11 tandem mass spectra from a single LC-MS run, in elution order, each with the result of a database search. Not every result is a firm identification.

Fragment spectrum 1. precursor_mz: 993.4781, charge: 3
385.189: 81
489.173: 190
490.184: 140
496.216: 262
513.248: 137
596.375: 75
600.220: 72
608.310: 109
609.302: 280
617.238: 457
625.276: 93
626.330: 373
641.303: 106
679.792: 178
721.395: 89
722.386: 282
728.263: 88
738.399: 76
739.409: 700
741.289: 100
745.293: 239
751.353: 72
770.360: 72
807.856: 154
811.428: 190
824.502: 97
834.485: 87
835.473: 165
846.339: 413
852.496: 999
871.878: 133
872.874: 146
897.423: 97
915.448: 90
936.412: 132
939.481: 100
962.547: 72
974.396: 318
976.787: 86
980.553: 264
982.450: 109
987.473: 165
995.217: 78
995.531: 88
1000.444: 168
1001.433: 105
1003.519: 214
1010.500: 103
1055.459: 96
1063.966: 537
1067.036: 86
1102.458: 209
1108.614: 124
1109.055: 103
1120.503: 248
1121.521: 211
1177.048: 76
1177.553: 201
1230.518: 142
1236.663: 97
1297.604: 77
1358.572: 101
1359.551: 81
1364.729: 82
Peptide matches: {"QQQQLLIQQQQQQQQQQTQQN(deam)HMS": "85%", "another sequence or form": "15%"}
Measured neutral mass: 2977.412 Da
Explained peaks:
489.173	y4
617.238	y5
745.293	y6
846.339	y7
974.396	y8
1102.458	y9
1230.518	y10
1358.572	y11
679.792	y11++
807.856	y13++
871.878	y14++
1063.966	y17++
1120.503	y18++
1177.048	y19++
1297.604	y21++
385.189	b3
513.248	b4
626.330	b5
739.409	b6
852.496	b7
980.553	b8
1108.614	b9
1236.663	b10
1364.729	b11
728.263	y6-NH3
1055.459	y17-NH3++
496.216	b4-NH3
608.310	b5-H2O
609.302	b5-NH3
721.395	b6-H2O
722.386	b6-NH3
834.485	b7-H2O
835.473	b7-NH3
962.547	b8-H2O
824.502	a7
987.473	parent-H2O+++
1177.553	y19++ iso1

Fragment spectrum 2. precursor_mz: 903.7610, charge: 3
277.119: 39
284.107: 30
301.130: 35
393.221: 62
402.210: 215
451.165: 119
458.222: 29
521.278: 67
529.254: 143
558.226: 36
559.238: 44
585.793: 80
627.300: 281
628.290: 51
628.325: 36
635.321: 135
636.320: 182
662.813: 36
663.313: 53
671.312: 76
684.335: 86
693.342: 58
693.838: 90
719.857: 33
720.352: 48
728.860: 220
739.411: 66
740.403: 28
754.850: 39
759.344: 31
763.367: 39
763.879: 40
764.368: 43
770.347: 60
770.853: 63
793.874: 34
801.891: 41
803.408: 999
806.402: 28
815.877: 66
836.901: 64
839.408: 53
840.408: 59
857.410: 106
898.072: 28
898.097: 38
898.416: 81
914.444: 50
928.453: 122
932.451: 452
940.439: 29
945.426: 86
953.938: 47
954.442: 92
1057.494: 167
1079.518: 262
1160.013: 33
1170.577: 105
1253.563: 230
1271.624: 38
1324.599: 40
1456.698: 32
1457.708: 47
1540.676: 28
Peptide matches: {"YHEQLSVAEITNAC(pam)FEPANQM(ox)VK": "99%"}
Measured neutral mass: 2708.261 Da
Specificity: one end was not made by the enzyme
Explained peaks:
393.221	y3
521.278	y4
635.321	y5
803.408	y7
402.210	y7++
932.451	y8
1079.518	y9
1253.563	y10
1324.599	y11
662.813	y11++
770.347	y13++
301.130	b2
558.226	b4
671.312	b5
857.410	b7
928.453	b8
1057.494	b9
529.254	b9++
1170.577	b10
585.793	b10++
1271.624	b11
636.320	b11++
693.342	b12++
1456.698	b13
728.860	b13++
815.877	b14++
953.938	b16++
739.411	y7-CH4SO
914.444	y8-H2O
458.222	y8-NH3++
839.408	b7-H2O
627.300	b11-H2O++
684.335	b12-H2O++
719.857	b13-H2O++
720.352	b13-NH3++
945.426	b16-NH3++
898.072	parent-NH3+++
277.119	int FE
451.165	int C(pam)FE
663.313	y11++ iso1
693.838	b12++ iso1
770.853	y13++ iso1
954.442	b16++ iso1
1457.708	b13 iso1

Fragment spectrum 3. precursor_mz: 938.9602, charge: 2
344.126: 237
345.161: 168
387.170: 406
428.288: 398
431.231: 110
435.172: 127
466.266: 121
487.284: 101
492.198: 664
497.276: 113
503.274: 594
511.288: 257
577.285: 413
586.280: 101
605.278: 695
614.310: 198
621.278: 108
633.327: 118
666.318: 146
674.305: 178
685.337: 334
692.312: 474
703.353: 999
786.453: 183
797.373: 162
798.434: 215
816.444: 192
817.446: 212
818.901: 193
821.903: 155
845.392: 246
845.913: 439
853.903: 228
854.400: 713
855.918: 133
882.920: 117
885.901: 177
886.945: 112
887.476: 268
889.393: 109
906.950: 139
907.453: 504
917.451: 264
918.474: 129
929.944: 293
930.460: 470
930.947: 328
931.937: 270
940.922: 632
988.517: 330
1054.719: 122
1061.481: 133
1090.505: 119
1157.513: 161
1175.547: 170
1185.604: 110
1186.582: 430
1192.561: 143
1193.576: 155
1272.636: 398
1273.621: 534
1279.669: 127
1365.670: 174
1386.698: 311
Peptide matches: {"AVC(pam)M(ox)LSNT(-h2o)TAIAEAWAR": "80%", "AVC(pam)M(ox)LS(-h2o)NTTAIAEAWAR": "5%", "another sequence or form": "15%"}
Positional isomers that this scan does not fully resolve.
Measured neutral mass: 1875.906 Da
Explained peaks for the leading candidate:
503.274	y4
703.353	y6
816.444	y7
887.476	y8
988.517	y9
1185.604	y11
1272.636	y12
853.903	y15++
345.161	b3
492.198	b4
605.278	b5
692.312	b6
889.393	b8
1061.481	b10
614.310	y5-H2O
685.337	y6-H2O
798.434	y7-H2O
821.903	y15-CH4SO++
845.392	y15-NH3++
674.305	b6-H2O
577.285	a5
929.944	parent-H2O++
387.170	int EAW
435.172	int C(pam)M(ox)L

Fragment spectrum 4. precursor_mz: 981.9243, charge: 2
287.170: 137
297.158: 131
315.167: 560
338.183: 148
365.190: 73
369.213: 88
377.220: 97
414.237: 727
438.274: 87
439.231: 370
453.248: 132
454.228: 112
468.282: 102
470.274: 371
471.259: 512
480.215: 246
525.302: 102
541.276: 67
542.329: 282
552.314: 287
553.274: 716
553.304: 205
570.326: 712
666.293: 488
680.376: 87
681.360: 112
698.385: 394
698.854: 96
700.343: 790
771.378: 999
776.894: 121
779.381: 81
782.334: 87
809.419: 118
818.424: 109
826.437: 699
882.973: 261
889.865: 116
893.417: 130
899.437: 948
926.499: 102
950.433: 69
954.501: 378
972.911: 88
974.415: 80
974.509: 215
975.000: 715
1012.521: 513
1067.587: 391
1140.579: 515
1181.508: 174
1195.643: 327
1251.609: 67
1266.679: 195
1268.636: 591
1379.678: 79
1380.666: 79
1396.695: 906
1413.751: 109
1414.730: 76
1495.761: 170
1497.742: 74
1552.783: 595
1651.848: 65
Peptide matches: {"LAGYDDFNC(pam)NIWDAM(ox)K": "90%"}
Measured neutral mass: 1961.834 Da
Specificity: one end was not made by the enzyme
Explained peaks:
365.190	y3
480.215	y4
666.293	y5
779.381	y6
893.417	y7
1181.508	y9
889.865	y14++
782.334	b7
972.911	parent-H2O++

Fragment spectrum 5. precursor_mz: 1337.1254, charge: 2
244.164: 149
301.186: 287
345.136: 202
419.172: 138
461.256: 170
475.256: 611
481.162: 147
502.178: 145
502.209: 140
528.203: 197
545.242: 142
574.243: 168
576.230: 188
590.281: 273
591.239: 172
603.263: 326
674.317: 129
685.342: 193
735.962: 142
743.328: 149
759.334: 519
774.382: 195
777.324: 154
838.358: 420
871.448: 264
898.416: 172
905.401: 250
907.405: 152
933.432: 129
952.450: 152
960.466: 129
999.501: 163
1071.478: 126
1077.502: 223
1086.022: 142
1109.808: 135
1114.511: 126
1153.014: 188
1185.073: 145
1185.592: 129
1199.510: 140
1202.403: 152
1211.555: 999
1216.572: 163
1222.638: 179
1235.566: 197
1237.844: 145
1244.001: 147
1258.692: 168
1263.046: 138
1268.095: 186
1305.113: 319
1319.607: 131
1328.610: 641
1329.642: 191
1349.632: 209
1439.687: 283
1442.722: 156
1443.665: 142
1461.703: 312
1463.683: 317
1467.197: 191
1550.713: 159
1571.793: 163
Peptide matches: {"C(pam)ELSSSVQTDINLPYLTM(ox)DSSGPK with an M+1 precursor": "50%", "C(pam)ELSSSVQTDIN(deam)LPYLTM(ox)DSSGPK": "40%", "another sequence or form": "10%"}
Either deamidation, or the instrument picked a heavier isotope.
Measured neutral mass: 2672.236 Da (M+1 peak)
Explained peaks for the leading candidate:
244.164	y2
301.186	y3
475.256	y5
590.281	y6
838.358	y8
1114.511	y10
1211.555	y11
1185.073	y22++
591.239	b5
905.401	b8
1461.703	b13
933.432	y9-H2O
759.334	b7-H2O
1216.572	b11-H2O
1443.665	b13-H2O

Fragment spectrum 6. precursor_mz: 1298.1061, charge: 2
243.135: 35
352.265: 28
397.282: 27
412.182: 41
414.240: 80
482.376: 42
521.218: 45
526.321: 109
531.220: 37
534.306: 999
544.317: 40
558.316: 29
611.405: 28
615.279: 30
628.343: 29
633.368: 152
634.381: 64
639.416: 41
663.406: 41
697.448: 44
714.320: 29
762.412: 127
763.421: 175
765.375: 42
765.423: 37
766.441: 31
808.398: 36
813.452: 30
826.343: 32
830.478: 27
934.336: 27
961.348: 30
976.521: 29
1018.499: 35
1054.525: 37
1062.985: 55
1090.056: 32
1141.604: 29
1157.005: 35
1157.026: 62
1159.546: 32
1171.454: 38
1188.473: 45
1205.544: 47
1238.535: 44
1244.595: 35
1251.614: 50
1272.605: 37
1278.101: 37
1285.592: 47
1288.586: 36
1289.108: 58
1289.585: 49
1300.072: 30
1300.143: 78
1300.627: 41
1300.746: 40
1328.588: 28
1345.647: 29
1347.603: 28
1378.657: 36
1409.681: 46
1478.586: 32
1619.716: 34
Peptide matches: {"ALVLELC(pam)C(pam)N(deam)DESGEDVEVPYVR": "65%", "ALVLELC(pam)C(pam)NDESGEDVEVPYVR with an M+1 precursor": "20%"}
Either deamidation, or the instrument picked a heavier isotope.
Measured neutral mass: 2594.198 Da
Explained peaks for the leading candidate:
534.306	y4
633.368	y5
762.412	y6
976.521	y8
1378.657	y12
397.282	b4
526.321	b5
639.416	b6
813.452	b7
1619.716	b14
1328.588	b11-H2O
1289.108	parent-H2O++
1289.585	parent-NH3++
243.135	int LE

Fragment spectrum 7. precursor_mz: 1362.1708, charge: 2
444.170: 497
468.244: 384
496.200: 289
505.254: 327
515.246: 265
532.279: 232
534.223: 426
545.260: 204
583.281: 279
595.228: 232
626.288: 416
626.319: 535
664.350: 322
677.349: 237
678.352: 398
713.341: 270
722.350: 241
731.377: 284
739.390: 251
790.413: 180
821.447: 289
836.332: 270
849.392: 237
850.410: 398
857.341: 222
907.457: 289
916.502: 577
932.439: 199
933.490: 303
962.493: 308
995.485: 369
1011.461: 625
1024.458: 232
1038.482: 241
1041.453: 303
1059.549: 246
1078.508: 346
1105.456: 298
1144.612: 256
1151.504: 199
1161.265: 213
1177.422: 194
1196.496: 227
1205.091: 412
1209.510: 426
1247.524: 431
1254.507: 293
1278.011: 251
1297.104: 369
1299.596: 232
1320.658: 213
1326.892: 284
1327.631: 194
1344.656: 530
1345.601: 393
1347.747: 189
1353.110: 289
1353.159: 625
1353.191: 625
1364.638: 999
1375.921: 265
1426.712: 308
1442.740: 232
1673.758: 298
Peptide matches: {"LTTPTYGDLN(deam)HLVSATMSGVTTC(pam)LR": "45%", "another sequence or form": "55%"}
Measured neutral mass: 2722.327 Da
Explained peaks:
664.350	y5
907.457	y8
1038.482	y9
995.485	y18++
677.349	b6
849.392	b8
962.493	b9
1327.631	b12
1426.712	b13
1297.104	y24-NH3++
1353.159	parent-H2O++

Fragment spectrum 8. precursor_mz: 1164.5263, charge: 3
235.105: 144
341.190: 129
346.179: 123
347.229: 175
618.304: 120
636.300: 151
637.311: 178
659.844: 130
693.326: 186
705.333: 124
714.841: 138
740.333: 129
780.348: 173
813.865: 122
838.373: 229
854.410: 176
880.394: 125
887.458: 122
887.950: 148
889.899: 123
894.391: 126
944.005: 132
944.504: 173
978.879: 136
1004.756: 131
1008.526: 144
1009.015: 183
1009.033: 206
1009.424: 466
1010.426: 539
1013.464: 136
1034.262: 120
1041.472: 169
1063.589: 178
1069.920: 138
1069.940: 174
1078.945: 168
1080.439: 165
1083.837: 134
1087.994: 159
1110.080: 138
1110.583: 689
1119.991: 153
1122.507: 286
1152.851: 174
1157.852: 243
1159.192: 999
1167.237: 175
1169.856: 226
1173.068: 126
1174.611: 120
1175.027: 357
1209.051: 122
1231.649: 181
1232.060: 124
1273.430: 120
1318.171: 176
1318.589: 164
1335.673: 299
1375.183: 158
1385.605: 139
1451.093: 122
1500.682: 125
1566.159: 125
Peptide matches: {"EC(pam)ENC(pam)DC(pam)LQGFQLTHSLGGGTGSGMGTLLISK and a sodium ion in place of a proton (+21.982 Da), position not fixed by the fragments": "40%", "another sequence or form": "60%"}
Measured neutral mass: 3490.557 Da
Explained peaks:
347.229	y3
1063.589	y11
1335.673	y15
887.458	y19++
944.005	y20++
1110.080	y23++
1375.183	y27++
1273.430	b9
978.879	b15++
1078.945	b17++
659.844	y15-NH3++
1069.940	b17-H2O++
1451.093	b27-H2O++
944.504	y20++ iso1

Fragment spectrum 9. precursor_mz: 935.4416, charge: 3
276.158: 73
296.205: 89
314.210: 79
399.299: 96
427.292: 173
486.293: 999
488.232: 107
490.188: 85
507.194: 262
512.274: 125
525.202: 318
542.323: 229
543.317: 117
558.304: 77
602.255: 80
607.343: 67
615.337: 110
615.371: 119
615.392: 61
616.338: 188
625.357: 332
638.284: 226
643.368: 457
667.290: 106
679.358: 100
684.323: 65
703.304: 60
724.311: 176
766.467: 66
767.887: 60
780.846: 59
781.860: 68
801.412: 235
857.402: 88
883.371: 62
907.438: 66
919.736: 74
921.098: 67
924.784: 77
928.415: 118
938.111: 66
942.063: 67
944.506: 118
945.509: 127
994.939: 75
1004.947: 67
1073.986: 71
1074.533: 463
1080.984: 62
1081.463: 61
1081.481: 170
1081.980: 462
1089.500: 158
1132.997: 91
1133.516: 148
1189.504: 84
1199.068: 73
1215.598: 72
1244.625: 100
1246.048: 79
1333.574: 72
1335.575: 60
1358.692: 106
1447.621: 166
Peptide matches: {"LTVIDTPGFGDQINN(deam)ENC(pam)WEPIEK": "95%"}
Measured neutral mass: 2803.303 Da
Explained peaks:
276.158	y2
486.293	y4
615.337	y5
801.412	y6
488.232	y7++
1089.500	y8
1333.574	y10
667.290	y10++
1447.621	y11
724.311	y11++
780.846	y12++
1081.481	y18++
1189.504	y20++
1246.048	y21++
314.210	b3
427.292	b4
542.323	b5
643.368	b6
944.506	b9
1244.625	b12
625.357	b6-H2O
399.299	a4
615.371	a6
602.255	int PGFGDQ
945.509	b9 iso1

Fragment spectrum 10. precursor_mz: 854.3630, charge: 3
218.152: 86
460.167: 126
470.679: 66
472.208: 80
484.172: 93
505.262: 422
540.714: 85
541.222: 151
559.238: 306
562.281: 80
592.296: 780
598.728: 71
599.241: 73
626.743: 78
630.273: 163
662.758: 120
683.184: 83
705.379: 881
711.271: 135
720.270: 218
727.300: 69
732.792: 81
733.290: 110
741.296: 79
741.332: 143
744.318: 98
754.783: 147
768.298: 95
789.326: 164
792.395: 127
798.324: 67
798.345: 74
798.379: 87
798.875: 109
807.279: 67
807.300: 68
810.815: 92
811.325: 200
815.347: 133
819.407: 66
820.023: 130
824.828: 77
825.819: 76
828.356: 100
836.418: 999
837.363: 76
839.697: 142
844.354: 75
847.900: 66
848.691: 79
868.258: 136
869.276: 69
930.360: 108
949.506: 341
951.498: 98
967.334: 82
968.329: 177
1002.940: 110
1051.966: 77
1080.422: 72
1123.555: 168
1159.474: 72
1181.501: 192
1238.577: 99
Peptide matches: no peptide assigned
Measured neutral mass: 2560.067 Da

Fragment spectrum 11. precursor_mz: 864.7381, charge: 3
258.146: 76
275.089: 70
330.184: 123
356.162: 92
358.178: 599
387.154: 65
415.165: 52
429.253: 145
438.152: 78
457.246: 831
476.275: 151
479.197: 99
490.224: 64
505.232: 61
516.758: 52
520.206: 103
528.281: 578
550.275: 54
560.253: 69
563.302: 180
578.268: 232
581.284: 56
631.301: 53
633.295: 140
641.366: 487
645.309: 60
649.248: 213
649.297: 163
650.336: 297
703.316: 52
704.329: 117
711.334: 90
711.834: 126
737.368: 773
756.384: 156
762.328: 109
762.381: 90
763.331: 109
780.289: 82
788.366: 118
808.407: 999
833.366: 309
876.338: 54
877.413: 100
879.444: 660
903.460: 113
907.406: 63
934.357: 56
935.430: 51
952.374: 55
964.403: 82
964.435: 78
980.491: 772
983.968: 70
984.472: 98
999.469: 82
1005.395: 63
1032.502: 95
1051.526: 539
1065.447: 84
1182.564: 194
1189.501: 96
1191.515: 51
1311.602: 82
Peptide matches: {"(fo)-LC(pam)YVALDFEQEMATAASSSSLEK": "65%", "another sequence or form": "35%"}
Measured neutral mass: 2591.192 Da
Explained peaks:
476.275	y4
563.302	y5
650.336	y6
737.368	y7
808.407	y8
879.444	y9
980.491	y10
1051.526	y11
1182.564	y12
1311.602	y13
479.197	b3
578.268	b4
649.297	b5
762.381	b6
877.413	b7
258.146	y2-H2O
711.334	y14-H2O++
711.834	y14-NH3++
907.406	y17-NH3++
999.469	y19-NH3++
560.253	b4-H2O
631.301	b5-H2O
387.154	int EQE
505.232	int LDFE
520.206	int DFEQ

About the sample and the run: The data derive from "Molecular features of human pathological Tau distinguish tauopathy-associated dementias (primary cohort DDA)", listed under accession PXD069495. Species sampled: Homo sapiens. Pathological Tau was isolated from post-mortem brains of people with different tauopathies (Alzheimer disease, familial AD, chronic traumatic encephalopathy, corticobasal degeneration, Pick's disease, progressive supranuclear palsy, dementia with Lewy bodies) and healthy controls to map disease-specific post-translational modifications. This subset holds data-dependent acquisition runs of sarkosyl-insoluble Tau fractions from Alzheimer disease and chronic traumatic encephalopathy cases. Recorded for this sample: material: cerebral cortex; clinical group: chronic traumatic encephalopathy; extract: sarkosyl-insoluble fraction. Digested with trypsin. Recorded on timsTOF Pro.